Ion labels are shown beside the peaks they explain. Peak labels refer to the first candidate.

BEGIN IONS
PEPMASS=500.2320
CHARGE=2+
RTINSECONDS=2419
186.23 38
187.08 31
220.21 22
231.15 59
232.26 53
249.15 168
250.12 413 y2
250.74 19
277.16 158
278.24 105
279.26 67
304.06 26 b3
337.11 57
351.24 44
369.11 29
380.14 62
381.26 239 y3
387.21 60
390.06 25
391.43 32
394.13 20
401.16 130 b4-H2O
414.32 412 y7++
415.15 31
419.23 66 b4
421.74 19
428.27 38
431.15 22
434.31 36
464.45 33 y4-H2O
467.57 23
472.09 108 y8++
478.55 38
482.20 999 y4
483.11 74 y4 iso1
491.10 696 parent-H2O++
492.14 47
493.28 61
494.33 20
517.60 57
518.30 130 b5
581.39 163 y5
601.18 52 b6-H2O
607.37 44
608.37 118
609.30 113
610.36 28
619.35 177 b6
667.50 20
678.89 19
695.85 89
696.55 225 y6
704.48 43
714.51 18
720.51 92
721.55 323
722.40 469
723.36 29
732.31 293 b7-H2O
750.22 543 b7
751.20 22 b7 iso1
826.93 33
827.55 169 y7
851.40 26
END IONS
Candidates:
1. GDMDVTMPK[Label:13C(6)] 99%
Modifications: a heavy SILAC label on K9
Molecular formula: C34[13C]6H68N10O15S2
Calculated mass: 998.4508 Da
Intensity explained: 63%
Cleavages seen: 7 of 8
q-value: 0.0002
Protein: AHNAK nucleoprotein (Ahnak, E9Q616)
Measured neutral mass: 998.449 Da
Order taken from the database: P8-K9

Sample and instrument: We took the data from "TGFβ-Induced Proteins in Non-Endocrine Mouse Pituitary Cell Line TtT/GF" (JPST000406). The sample derives from Mus musculus. Protease used: trypsin. Note that the instrument was LTQ Orbitrap. Expect fragment mass errors of up to 0.5 m/z.